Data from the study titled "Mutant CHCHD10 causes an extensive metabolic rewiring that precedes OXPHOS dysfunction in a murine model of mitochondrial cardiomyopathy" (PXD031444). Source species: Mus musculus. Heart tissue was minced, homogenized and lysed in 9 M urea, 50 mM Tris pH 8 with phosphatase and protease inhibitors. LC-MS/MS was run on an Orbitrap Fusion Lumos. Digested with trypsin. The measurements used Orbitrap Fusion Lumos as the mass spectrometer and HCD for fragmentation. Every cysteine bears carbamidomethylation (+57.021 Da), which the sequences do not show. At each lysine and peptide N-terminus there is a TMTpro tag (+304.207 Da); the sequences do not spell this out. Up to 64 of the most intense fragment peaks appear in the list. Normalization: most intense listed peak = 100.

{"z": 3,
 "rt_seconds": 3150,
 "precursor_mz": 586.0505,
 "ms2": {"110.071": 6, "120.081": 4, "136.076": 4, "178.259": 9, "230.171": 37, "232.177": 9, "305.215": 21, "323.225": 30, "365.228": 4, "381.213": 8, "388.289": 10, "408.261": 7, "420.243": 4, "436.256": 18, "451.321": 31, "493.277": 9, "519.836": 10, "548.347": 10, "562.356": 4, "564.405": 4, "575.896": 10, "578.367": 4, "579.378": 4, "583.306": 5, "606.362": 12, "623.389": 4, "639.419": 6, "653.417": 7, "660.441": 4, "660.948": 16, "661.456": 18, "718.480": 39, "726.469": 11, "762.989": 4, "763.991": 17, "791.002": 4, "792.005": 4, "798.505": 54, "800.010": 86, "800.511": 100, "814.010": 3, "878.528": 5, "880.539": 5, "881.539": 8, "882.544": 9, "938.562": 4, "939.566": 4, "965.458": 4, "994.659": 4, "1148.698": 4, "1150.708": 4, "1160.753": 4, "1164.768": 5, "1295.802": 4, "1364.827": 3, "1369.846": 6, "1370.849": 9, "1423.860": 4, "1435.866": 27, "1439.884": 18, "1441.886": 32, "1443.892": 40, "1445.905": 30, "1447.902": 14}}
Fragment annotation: 451.321 [y1 +K]; 564.405 [y2 +L]; 661.456 [y3 +P]; 718.480 [y4 +G]; 575.896 [y5++ +K]; 660.948 [y7++ +GL]; 436.256 [b1 +M]; 493.277 [b2 +G]; 606.362 [b3 +L]; 519.836 [b4++ +K]; 548.347 [b5++ +G]; 653.417 [b7++ +PL]; 408.261 [a1]; 578.367 [a3]; 660.441 [int. GLKG]; 305.215 [intact tag]
Possible peptides:
  MGLKGPLK [99%]
Calculated mass: 1755.1262 Da; Error: +2.0 ppm; Share of listed intensity explained: 25%; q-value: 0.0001; Source protein: Isocitrate dehydrogenase [NAD] subunit alpha, mitochondrial (Idh3a, Q9D6R2); Residues: 93-100; Protein's organism: Mus musculus; Measured neutral mass: 1755.130 Da; Stretches of unproven order: none